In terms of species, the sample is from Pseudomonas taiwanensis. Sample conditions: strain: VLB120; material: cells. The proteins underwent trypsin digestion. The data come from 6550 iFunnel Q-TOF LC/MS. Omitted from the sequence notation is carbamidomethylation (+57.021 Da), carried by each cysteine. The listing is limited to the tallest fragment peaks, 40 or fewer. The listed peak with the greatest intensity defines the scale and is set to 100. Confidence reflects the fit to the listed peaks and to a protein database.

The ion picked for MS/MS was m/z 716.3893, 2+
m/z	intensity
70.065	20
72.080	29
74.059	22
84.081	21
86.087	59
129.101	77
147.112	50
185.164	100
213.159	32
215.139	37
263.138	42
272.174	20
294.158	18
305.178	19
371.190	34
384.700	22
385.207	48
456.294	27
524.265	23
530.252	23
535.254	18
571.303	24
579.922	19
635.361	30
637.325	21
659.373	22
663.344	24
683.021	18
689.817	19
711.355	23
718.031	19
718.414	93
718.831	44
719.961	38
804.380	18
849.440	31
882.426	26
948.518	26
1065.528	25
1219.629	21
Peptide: LVGDVVYETALPR
Probability: 99%
Formula: C65H106N16O20
Calculated monoisotopic mass: 1430.7769 Da
Precursor error: -9.0 ppm
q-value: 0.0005
From protein: Bifunctional protein FolD (folD, A0A7L9GAF1)
Neutral mass: 1430.764 Da
Order not shown by the fragments: L1-V2, G3-D4, Y7-T9, A10-L11, P12-R13
Assignments: 70.07 [immonium P], 72.08 [immonium V], 74.06 [immonium T], 185.16 [a2], 213.16 [b2], 272.17 [y2], 371.19 [int VGDV], 385.21 [b4], 456.29 [y4], 849.44 [y7], 948.52 [y8], 1219.63 [y11]